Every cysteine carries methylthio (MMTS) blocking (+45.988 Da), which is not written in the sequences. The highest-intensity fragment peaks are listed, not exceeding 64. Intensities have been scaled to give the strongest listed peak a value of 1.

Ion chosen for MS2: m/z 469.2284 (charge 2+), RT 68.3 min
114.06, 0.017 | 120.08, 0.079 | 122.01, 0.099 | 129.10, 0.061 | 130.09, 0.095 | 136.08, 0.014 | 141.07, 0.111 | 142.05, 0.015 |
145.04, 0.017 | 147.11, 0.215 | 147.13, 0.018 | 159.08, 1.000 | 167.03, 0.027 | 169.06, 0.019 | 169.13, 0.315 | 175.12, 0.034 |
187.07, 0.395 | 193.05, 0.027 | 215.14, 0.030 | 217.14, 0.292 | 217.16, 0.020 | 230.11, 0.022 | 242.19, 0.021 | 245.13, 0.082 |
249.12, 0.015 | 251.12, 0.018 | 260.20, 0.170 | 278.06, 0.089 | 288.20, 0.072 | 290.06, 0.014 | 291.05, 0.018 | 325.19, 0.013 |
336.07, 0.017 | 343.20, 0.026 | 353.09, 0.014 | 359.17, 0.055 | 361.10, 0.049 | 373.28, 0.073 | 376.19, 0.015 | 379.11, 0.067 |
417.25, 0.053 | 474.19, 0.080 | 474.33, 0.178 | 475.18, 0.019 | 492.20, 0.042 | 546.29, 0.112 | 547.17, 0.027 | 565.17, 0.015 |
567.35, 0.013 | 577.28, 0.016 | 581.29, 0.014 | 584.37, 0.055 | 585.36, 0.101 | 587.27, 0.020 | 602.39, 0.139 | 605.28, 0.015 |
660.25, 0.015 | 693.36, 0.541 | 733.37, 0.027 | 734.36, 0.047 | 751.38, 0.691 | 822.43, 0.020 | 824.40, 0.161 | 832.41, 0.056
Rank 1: DACQTLLK
Conf.: 99%
Mods: only the fixed ones; Elemental formula: C38H68N10O13S2; Precursor mass error: +1.5 ppm; Cleavages seen: 6 of 7
Peak annotations: a2 159.08; y6 751.38; b2 187.07; y1 147.11; y4 474.33; y2 260.20; y5 602.39; y5-NH3 585.36; y1-NH3 130.09; int(CQ) 278.06; y3 373.28; int(CQT) 379.11; y1-H2O 129.10; y5-H2O 584.37; int(CQT-H2O) 361.10; y6-NH3 734.36; int(CQTL) 492.20; int(TL) 215.14; b5-H2O 547.17; y6-H2O 733.37; int(QTL) 343.20; int(QT) 230.11; y2-H2O 242.19; b2-H2O 169.06; b3 336.07; y6++ 376.19; b6-H2O 660.25; b5 565.17; int(QTL-H2O) 325.19

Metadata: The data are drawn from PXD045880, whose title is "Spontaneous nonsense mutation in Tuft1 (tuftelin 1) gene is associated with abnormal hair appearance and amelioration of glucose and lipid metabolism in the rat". Taxonomy: Rattus norvegicus. Sample details: strain: BXH6 recombinant inbred; material: liver; genotype: wild type. The sample was digested using trypsin. Mass spectrometer Orbitrap Exploris 480, fragmentation HCD.